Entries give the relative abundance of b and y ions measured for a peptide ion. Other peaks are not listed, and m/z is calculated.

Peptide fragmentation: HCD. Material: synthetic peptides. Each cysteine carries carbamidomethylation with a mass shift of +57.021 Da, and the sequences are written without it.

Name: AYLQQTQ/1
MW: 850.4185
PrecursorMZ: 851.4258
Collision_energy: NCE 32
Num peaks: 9
147.076 43 y1
235.108 100 b2
248.124 35 y2
348.192 58 b3
376.183 24 y3
476.250 27 b4
504.241 7 y4
604.309 12 b5
705.357 6 b6

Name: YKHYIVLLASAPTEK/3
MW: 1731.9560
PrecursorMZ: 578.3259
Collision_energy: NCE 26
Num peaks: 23
147.113 7 y1
276.155 1 y2
352.185 3 y7^2
353.190 6 b5^2
402.724 17 b6^2
408.727 3 y8^2
459.266 47 b7^2
465.269 1 y9^2
474.256 34 y4
515.808 39 b8^2
545.293 17 y5
551.326 19 b9^2
592.288 2 b4
594.842 4 b10^2
632.325 72 y6
703.362 100 y7
705.372 13 b5
721.406 2 y13^2
804.440 21 b6
816.446 46 y8
917.524 26 b7
929.530 12 y9
1030.608 5 b8

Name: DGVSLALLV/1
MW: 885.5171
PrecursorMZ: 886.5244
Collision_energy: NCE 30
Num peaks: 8
231.170 14 y2
272.124 20 b3
344.254 4 y3
359.156 15 b4
472.240 19 b5
543.277 100 b6
656.361 54 b7
769.445 6 b8

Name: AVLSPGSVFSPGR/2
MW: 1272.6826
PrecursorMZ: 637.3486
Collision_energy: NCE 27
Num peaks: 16
171.113 29 b2
284.197 23 b3
329.193 8 y3
371.229 25 b4
416.225 9 y4
452.238 80 y9^2
495.754 30 y10^2
552.296 5 y11^2
563.294 16 y5
662.362 6 y6
749.394 4 y7
806.416 9 y8
903.468 100 y9
945.504 1 b10
990.500 31 y10
1103.584 14 y11

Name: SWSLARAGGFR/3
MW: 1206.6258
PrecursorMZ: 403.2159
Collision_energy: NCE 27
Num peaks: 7
175.119 2 y1
274.119 6 b2
367.706 4 y7^2
424.248 7 y8^2
467.764 100 y9^2
507.267 2 y5
560.804 6 y10^2

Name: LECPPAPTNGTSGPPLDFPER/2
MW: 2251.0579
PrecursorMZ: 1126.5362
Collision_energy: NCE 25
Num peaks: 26
175.119 2 y1
401.214 6 y3
403.165 4 b3
500.217 1 b4
548.283 8 y4
663.310 1 y5
668.307 12 b6
792.886 2 y15^2
876.931 3 y17^2
925.458 100 y18^2
970.499 4 y8
980.451 1 b9
1005.473 23 y19^2
1027.521 3 y9
1114.553 2 y10
1138.520 1 b11
1215.600 1 y11
1225.552 1 b12
1272.622 3 y12
1282.573 2 b13
1386.665 2 y13
1487.713 1 y14
1584.765 22 y15
1752.855 6 y17
1849.908 3 y18
1851.858 1 b18

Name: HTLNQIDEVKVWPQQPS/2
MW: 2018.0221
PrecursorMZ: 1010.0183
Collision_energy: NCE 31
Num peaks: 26
106.050 11 y1
203.103 50 y2
239.114 99 b2
331.161 24 y3
352.198 15 b3
466.241 21 b4
556.273 100 y5
594.299 38 b5
639.346 12 b11^2
707.383 31 b6
732.386 6 b12^2
742.352 42 y6
822.410 35 b7
844.941 11 b14^2
908.971 21 b15^2
951.453 31 b8
969.515 17 y8
1050.521 58 b9
1068.584 10 y9
1178.616 19 b10
1197.626 7 y10
1277.685 28 b11
1312.653 12 y11
1425.737 6 y12
1463.764 42 b12
1780.923 6 y15

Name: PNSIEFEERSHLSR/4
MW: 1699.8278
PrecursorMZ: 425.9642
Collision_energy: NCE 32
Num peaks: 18
175.119 19 y1
212.103 20 b2
256.651 3 y4^2
262.151 19 y2
295.495 7 y7^3
299.135 26 b3
375.235 22 y3
378.217 15 y6^2
387.532 5 y9^3
412.219 8 b4
442.738 51 y7^2
507.260 61 y8^2
541.262 8 b5
580.794 96 y9^2
599.326 9 y5
645.315 100 y10^2
701.857 23 y11^2
745.373 12 y12^2

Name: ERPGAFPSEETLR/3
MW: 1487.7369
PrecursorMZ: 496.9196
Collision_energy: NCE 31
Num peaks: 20
175.119 14 y1
256.135 3 b5^2
286.151 8 b2
288.203 3 y2
329.669 6 b6^2
378.195 5 b7^2
389.251 14 y3
416.214 71 y7^2
440.225 4 b4
489.748 2 y8^2
511.262 74 b5
518.293 26 y4
601.278 2 b11^2
647.336 32 y5
658.331 100 b6
680.354 2 y12^2
734.368 67 y6
831.421 50 y7
842.416 2 b8
971.458 1 b9

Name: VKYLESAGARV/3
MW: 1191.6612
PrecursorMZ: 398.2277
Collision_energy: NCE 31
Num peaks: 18
201.627 2 y4^2
228.171 5 b2
237.145 2 y5^2
274.187 7 y2
345.224 9 y3
391.234 4 b3
402.246 100 y4
460.248 3 b9^2
473.283 34 y5
504.318 3 b4
538.298 5 b10^2
547.304 4 y10^2
560.315 32 y6
633.361 3 b5
689.358 6 y7
720.393 3 b6
802.442 4 y8
965.505 3 y9

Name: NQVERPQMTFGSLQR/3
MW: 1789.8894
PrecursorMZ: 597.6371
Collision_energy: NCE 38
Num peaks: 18
175.119 62 y1
243.109 38 b2
303.178 6 y2
416.262 9 y3
503.294 14 y4
560.315 70 y5
582.795 12 y10^2
660.846 23 y11^2
707.383 66 y6
725.367 74 y12^2
774.901 100 y13^2
808.431 37 y7
838.930 7 y14^2
852.432 6 b7
939.472 17 y8
983.473 6 b8
1067.530 8 y9
1164.583 31 y10

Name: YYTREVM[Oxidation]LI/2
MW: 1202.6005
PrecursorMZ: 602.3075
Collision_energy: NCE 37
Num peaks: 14
132.102 28 y1
245.186 31 y2
327.134 11 b2
357.166 13 b5^2
392.221 5 y3
406.701 7 b6^2
584.283 16 b4
713.325 56 b5
776.433 5 y6
812.394 100 b6
877.481 27 y7
959.429 76 b7
1040.544 9 y8
1072.513 8 b8

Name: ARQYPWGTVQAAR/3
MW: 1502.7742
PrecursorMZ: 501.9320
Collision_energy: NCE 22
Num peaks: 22
175.119 8 y1
272.664 17 y5^2
308.664 42 b5^2
317.193 21 y3
323.188 8 y6^2
351.698 8 y7^2
356.204 8 b3
401.703 42 b6^2
430.214 25 b7^2
445.252 100 y4
480.738 42 b8^2
493.264 42 y9^2
519.267 75 b4
530.272 8 b9^2
544.320 38 y5
616.320 8 b5
645.368 25 y6
702.389 88 y7
802.399 25 b6
859.421 17 b7
888.469 12 y8
960.469 17 b8

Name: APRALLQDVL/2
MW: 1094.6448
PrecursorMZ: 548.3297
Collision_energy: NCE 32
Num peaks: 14
132.102 10 y1
169.097 2 b2
231.170 8 y2
255.163 1 b5^2
311.705 6 b6^2
325.198 3 b3
375.735 10 b7^2
396.235 3 b4
433.248 31 b8^2
509.319 22 b5
622.404 36 b6
750.462 17 b7
865.489 100 b8
964.557 6 b9